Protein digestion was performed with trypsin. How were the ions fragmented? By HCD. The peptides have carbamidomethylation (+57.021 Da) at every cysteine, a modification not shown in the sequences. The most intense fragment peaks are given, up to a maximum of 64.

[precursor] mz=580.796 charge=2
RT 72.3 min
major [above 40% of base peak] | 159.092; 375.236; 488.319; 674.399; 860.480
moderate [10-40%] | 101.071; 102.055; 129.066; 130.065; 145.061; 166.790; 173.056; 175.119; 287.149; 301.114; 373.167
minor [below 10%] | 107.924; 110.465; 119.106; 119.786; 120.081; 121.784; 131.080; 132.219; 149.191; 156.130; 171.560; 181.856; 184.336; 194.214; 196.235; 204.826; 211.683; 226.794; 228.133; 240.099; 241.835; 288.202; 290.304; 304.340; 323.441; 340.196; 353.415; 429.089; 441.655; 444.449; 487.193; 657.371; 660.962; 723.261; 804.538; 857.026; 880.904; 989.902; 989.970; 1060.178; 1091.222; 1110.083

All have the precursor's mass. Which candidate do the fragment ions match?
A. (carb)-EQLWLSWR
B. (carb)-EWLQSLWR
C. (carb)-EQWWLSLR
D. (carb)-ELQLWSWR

Choice C, (carb)-EQWWLSLR.

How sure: 0.99
What each peak is:
ion	m/z
y1 +R	175.12
y2 +L	288.20
y3 +S	375.24
y4 +L	488.32
y5 +W	674.40
y6 +W	860.48
b1 +(carb)-E	173.06
b2 +Q	301.11
b3 +W	487.19
y5-NH3	657.37
a1	145.06
int(WW)	373.17
imm. Q	101.07
imm. E	102.06
imm. W	159.09